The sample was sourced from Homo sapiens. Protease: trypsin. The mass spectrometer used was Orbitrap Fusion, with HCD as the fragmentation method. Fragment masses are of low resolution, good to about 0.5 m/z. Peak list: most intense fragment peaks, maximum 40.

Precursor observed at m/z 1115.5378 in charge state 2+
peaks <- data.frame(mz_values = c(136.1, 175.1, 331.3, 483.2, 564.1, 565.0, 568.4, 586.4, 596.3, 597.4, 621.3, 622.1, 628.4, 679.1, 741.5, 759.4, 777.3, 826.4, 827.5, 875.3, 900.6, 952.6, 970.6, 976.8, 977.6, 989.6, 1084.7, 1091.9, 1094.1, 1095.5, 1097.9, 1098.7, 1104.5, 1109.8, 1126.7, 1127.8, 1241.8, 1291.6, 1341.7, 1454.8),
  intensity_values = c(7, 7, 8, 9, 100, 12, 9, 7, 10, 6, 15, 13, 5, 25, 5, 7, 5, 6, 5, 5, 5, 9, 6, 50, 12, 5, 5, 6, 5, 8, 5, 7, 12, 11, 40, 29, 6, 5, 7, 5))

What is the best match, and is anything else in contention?
YDFGIYDDDPEIITLERR
Estimated probability: 99%

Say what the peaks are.
- y1, 175.1
- y2, 331.3
- b4, 483.2
- y9²⁺, 564.1
- a5, 568.4
- b5, 596.3
- y10²⁺, 621.3
- y11²⁺, 679.1
- b6-H2O, 741.5
- b6, 759.4
- y7, 900.6
- y16²⁺, 976.8
- b8, 989.6
- b9, 1104.5
- y9-NH3, 1109.8
- y9, 1126.7
- y9 isotope, 1127.8
- y10, 1241.8
- y12-NH3, 1454.8

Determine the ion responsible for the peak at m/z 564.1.
Ion y9²⁺ is the peak at m/z 564.1: the last 9 residues (PEIITLERR), charge 2+.

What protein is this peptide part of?
DnaJ homolog subfamily C member 10 (DNAJC10, Q8IXB1), residues 120 to 137.

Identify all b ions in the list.
b4, b5, b6, b8 and b9.

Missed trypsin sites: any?
No cut occurred after R17, so the count is 1.